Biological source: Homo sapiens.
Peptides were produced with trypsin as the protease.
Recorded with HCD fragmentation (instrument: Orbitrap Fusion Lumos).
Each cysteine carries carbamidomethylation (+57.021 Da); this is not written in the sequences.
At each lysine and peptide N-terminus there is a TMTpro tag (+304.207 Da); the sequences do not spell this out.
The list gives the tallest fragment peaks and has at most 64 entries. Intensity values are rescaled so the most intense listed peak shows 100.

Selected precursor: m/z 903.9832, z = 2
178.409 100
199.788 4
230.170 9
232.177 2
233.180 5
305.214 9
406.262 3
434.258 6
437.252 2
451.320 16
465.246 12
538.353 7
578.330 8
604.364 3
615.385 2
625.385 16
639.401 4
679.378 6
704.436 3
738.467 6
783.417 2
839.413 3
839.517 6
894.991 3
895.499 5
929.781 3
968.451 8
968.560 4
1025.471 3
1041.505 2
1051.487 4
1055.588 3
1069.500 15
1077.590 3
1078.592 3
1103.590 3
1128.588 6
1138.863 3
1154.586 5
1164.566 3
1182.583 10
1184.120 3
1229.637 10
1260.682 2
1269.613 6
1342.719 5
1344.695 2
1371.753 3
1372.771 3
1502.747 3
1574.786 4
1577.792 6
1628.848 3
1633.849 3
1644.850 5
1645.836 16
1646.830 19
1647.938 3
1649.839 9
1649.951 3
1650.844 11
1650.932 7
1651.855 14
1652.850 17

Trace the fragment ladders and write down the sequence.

With m/z 903.9832 and charge 2+, the precursor has a neutral mass of 1805.952 Da.

y series (read from the C-terminus; start 19.018, water plus a proton):
y1 451.320: +432.302 = K(+304.21)
y2 538.353: +87.033 = S
y3 625.385: +87.032 = S
y4 738.467: +113.082 = L/I
y5 839.517: +101.050 = T
y6 968.560: +129.043 = E
y7 1128.588: +160.028 = C(+57.02)
y8 1229.637: +101.049 = T
y9 1342.719: +113.082 = L/I
End of the y ladder to MH+: 464.24 = C(+57.02) with the terminal +304.21

b ladder from the N-terminus, baseline proton = 1.007:
b1 465.246: +464.239 = C(+57.02) with the terminal +304.21
b2 578.330: +113.084 = L/I
b3 679.378: +101.048 = T
b4 839.413: +160.035 = C(+57.02)
b5 968.451: +129.038 = E
b6 1069.500: +101.049 = T
b7 1182.583: +113.083 = L/I
b8 1269.613: +87.030 = S
Step from the last b ion to MH+ less water: 519.34 = a gap consistent with K(+304.21) + S

Matched to CLTCETISSK, 1805.951 Da calc. The mass differences alone cannot distinguish L from I.

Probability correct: 0.99
What each peak is: whole tag (305.214), a1 (437.252), y1 (451.320), b1 (465.246), y2 (538.353), b2 (578.330), y3 (625.385), b3 (679.378), y4 (738.467), b4 (839.413), y5 (839.517), b5 (968.451), y6 (968.560), a6 (1041.505), b6-H2O (1051.487), b6 (1069.500), y7 (1128.588), a7 (1154.586), b7-H2O (1164.566), b7 (1182.583), y8 (1229.637), b8 (1269.613), y9 (1342.719)